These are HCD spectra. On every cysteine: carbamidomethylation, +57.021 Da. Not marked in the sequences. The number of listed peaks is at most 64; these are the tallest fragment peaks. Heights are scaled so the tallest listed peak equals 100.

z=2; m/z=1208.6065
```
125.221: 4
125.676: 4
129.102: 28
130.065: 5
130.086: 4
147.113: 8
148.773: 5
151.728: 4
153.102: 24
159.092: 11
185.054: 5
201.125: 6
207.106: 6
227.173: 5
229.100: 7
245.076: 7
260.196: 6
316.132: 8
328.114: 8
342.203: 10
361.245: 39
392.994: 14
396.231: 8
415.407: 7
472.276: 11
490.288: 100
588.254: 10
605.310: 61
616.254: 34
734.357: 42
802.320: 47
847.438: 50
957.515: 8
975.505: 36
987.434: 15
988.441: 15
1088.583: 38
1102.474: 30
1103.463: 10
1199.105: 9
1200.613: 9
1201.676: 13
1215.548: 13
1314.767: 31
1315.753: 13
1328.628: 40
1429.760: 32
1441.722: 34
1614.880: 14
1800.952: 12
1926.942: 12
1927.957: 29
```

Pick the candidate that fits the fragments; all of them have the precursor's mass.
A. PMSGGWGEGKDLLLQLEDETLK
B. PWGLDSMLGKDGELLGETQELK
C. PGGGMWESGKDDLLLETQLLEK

It is A, PMSGGWGEGKDLLLQLEDETLK.

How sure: 99%
Assigned peaks: 147.113: y1+ +K; 260.196: y2+ +L; 361.245: y3+ +T; 490.288: y4+ +E; 605.310: y5+ +D; 734.357: y6+ +E; 847.438: y7+ +L; 975.505: y8+ +Q; 1088.583: y9+ +L; 1201.676: y10+ +L; 1314.767: y11+ +L; 1429.760: y12+ +D; 1614.880: y14+ +GK; 1800.952: y16+ +GE; 229.100: b2+ +PM; 316.132: b3+ +S; 616.254: b6+ +GGW; 802.320: b8+ +GE; 987.434: b10+ +GK; 1102.474: b11+ +D; 1215.548: b12+ +L; 1328.628: b13+ +L; 1441.722: b14+ +L; 1926.942: b18+; 129.102: y1-H2O+; 130.086: y1-NH3+; 472.276: y4-H2O+; 245.076: internal ED; 342.203: internal DLL; 159.092: imm. W; 988.441: b10+ 13C